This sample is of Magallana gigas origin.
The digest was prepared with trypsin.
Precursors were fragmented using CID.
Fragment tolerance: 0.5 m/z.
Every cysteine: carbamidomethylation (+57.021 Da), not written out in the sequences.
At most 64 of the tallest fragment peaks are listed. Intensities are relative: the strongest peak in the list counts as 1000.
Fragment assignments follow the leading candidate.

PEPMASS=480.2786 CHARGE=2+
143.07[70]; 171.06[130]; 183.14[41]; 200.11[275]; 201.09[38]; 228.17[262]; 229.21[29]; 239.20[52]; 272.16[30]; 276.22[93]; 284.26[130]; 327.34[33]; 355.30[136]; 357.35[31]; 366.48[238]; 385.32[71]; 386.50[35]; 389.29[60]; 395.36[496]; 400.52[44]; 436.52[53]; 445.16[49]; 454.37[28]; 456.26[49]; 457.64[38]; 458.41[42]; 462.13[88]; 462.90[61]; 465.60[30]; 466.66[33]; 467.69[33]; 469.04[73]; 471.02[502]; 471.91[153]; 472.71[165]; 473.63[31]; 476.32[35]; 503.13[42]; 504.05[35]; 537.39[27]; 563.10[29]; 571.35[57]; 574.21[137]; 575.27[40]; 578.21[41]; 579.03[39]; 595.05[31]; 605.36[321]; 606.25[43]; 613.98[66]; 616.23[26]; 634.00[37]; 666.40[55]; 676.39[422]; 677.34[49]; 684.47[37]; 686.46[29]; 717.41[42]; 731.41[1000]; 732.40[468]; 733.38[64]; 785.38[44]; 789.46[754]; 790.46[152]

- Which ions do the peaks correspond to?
  * 143.07 = a2
* 171.06 = b2
* 276.22 = y2
* 284.26 = b3
* 355.30 = b4
* 389.29 = y3
* 395.36 = y7++
* 456.26 = a5
* 471.02 = precursor-H2O++
* 476.32 = y4
* 571.35 = b6
* 605.36 = y5
* 606.25 = y5 13C
* 666.40 = b7-H2O
* 676.39 = y6
* 677.34 = y6 13C
* 684.47 = b7
* 785.38 = b8
* 789.46 = y7
* 790.46 = y7 13C

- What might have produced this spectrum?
  AVLAESITR 99%